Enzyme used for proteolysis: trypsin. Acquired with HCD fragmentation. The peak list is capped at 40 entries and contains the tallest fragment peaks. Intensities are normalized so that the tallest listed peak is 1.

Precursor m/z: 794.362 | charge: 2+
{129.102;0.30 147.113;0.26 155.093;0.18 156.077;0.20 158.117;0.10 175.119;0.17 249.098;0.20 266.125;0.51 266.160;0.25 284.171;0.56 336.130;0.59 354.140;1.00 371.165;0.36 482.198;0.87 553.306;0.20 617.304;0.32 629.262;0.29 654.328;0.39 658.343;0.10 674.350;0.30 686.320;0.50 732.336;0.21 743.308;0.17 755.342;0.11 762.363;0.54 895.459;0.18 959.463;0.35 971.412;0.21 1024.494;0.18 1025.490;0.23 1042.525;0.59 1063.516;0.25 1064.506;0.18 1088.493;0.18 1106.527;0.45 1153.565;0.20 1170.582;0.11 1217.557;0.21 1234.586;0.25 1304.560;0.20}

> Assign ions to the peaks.
147.11 is y1, 284.17 is y2, 617.30 is y5, 732.34 is y6, 959.46 is y8, 1106.53 is y9, 1234.59 is y10, 686.32 is y11 2+, 354.14 is b3, 482.20 is b4, 629.26 is b5, 743.31 is b6, 971.41 is b8, 1304.56 is b11, 129.10 is y1-H2O, 266.16 is y2-H2O, 553.31 is y5-CH4SO, 895.46 is y8-CH4SO, 1042.53 is y9-CH4SO, 1170.58 is y10-CH4SO, 1217.56 is y10-NH3, 654.33 is y11-CH4SO 2+, 336.13 is b3-H2O, 762.36 is parent-CH4SO 2+, 266.13 is int(HQ)

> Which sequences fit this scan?
SEHQFNIDSM[Oxidation]VHK, secure

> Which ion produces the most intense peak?
m/z 354.140 is due to b3, that is, the first 3 residues (SEH), charge 1+.

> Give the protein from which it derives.
Protein arginine N-methyltransferase 3 (PRMT3, O60678), residues 69 to 81.

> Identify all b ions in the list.
b3, b4, b5, b6, b8 and b11.